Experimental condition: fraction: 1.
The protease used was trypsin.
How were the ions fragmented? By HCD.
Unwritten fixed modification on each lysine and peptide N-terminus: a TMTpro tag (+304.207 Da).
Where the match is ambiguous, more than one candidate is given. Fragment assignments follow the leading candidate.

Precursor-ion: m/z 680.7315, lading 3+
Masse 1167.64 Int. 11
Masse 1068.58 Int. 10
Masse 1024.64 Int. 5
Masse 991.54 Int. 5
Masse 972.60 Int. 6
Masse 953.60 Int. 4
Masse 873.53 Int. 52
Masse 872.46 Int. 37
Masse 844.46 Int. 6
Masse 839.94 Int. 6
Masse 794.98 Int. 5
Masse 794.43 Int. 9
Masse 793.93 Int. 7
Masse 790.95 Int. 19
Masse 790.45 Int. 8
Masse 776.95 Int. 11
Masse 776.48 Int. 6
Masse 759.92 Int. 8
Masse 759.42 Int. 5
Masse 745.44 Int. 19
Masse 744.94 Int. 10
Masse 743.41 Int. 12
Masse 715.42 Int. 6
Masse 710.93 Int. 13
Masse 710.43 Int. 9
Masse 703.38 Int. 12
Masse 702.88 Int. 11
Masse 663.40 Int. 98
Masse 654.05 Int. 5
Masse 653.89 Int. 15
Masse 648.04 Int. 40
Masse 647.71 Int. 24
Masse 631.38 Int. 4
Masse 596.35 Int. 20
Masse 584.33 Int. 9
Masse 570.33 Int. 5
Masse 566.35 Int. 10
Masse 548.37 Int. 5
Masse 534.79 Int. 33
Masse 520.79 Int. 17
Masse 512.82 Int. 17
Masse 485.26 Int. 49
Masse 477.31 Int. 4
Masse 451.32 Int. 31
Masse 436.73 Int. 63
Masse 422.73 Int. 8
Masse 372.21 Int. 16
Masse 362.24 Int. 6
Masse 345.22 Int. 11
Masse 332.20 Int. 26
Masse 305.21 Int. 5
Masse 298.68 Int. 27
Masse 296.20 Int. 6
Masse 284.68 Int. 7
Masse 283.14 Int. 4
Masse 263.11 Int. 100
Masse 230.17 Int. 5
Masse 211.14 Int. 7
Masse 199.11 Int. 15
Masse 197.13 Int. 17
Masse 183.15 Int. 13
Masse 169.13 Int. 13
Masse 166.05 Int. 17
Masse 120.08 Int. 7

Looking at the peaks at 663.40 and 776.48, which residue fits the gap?
The gap equals 113.08 and corresponds to leucine or isoleucine (L/I), which has a residue mass of 113.08.

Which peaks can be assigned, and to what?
{"y1": 451.32, "y2": 566.35, "y3": 663.40, "y3^2+": 332.20, "y4": 776.48, "y5": 873.53, "y6": 972.60, "b1": 362.24, "b3": 596.35, "b3^2+": 298.68, "b4": 743.41, "b4^2+": 372.21, "b5": 872.46, "b5^2+": 436.73, "b6^2+": 485.26, "b7": 1068.58, "b7^2+": 534.79, "b8": 1167.64, "b8^2+": 584.33, "a4": 715.42, "a5": 844.46, "int PV-CO": 169.13, "int PL-CO": 183.15, "int PV": 197.13, "int PL": 211.14, "int PVV": 296.20, "F immonium": 120.08, "intact tag": 305.21}

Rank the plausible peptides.
GPHFEPVVPLPDK
Probability: 0.99

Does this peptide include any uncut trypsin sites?
None present.

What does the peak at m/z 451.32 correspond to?
The identity of the m/z 451.32 peak is y1: the last residue (K), charge 1+.

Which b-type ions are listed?
b1, b3, b4, b5, b6, b7 and b8.

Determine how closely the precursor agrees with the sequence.
+1.3 ppm, based on a calculated m/z of 680.7306.